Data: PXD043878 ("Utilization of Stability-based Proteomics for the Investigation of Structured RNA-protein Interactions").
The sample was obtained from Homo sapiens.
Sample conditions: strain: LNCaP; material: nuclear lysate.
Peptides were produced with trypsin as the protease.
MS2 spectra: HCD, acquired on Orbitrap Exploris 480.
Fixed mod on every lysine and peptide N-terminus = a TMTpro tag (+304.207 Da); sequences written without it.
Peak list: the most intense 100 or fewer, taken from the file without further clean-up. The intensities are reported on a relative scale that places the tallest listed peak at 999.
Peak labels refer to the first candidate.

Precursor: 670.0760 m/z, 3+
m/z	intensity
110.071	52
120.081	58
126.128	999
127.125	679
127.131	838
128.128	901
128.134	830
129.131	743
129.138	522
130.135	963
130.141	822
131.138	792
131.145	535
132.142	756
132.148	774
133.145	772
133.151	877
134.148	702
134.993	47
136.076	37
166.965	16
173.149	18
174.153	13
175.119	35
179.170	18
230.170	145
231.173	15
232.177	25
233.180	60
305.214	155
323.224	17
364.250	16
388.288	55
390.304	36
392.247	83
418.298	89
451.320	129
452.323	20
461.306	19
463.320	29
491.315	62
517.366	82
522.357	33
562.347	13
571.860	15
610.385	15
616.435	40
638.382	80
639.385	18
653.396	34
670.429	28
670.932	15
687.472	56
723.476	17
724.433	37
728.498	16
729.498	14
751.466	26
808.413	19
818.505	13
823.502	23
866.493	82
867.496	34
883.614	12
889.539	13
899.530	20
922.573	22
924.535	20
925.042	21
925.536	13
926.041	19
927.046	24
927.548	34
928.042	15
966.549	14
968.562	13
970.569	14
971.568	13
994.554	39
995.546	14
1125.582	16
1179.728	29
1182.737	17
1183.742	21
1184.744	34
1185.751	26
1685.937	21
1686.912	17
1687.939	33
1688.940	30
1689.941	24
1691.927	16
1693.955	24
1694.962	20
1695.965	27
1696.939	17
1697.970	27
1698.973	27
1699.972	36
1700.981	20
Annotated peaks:
| m/z | ion |
|---|---|
| 451.320 | y1 |
| 883.614 | y2 |
| 571.860 | y4(2+) |
| 392.247 | b1 |
| 491.315 | b2 |
| 638.382 | b3 |
| 751.466 | b4 |
| 866.493 | b5 |
| 994.554 | b6 |
| 1125.582 | b7 |
| 364.250 | a1 |
| 463.320 | a2 |
| 610.385 | a3 |
| 723.476 | a4 |
| 120.081 | immonium F |
| 305.214 | intact tag |
| 126.128 | tag reporter |
| 127.125 | tag reporter |
| 127.131 | tag reporter |
| 128.128 | tag reporter |
| 128.134 | tag reporter |
| 129.131 | tag reporter |
| 129.138 | tag reporter |
| 130.135 | tag reporter |
| 130.141 | tag reporter |
| 131.138 | tag reporter |
| 131.145 | tag reporter |
| 132.142 | tag reporter |
| 132.148 | tag reporter |
| 133.145 | tag reporter |
| 133.151 | tag reporter |
| 134.148 | tag reporter |
| 452.323 | y1 M+1 |
| 639.385 | b3 M+1 |
| 867.496 | b5 M+1 |
Candidates:
* SVFLDQMKK (confidence 0.99)
Molecular formula: C73[13C]21H157N15[15N]6O23S
Precursor error: +2.6 ppm
Matched intensity: 88%
Bonds covered: 8 of 8
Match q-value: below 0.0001
Source protein: eIF5-mimic protein 1 (BZW2, Q9Y6E2)
Residues: 392-400
Residues whose order the peaks leave open: none